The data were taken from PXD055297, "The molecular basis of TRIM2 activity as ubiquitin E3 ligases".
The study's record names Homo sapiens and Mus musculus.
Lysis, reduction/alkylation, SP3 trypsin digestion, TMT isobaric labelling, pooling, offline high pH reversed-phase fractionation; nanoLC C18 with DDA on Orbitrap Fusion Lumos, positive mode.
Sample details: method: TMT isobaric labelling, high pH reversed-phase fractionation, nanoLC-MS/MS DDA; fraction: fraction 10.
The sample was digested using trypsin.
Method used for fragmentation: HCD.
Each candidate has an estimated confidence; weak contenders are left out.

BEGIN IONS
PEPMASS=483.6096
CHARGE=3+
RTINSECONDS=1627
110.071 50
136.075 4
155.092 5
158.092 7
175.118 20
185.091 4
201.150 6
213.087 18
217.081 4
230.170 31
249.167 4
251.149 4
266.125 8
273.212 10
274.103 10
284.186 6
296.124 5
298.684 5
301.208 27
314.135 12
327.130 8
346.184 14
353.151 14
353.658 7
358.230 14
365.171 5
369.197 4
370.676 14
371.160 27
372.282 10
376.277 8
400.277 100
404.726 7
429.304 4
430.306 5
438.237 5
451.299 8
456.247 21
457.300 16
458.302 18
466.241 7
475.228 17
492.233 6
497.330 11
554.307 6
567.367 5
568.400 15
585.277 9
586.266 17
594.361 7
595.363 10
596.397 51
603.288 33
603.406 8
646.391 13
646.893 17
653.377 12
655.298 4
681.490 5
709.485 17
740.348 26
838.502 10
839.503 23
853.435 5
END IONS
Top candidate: [+229.1629]-AVPVIHQEGNR
Match confidence: 99%
Alternatives: nothing close
Mods: a TMT 6/10/11-plex tag on the N-terminus
Chemical formula: C60[13C]4H106N19[15N]O18
Calculated mass: 1447.8099 Da
Mass error: -2.0 ppm
Explained intensity: 57%
Cleavages seen: 9 of 10
From protein: AH receptor-interacting protein (Aip, O08915)
Protein positions: 178-188
Taxon: Mus musculus
Order taken from the database: G9-N10
Peak annotations:
- y1, 175.118
- y3, 346.184
- y4, 475.228
- y5, 603.288
- y6, 740.348
- y6^2, 370.676
- y7, 853.435
- b1, 301.208
- b2, 400.277
- b3, 497.330
- b4, 596.397
- b5, 709.485
- y1-NH3, 158.092
- y5-H2O, 585.277
- y5-NH3, 586.266
- a1, 273.212
- a2, 372.282
- a4, 568.400
- a5, 681.490
- int IH, 251.149
- int HQ, 266.125
- imm. H, 110.071
- tag ion, 230.170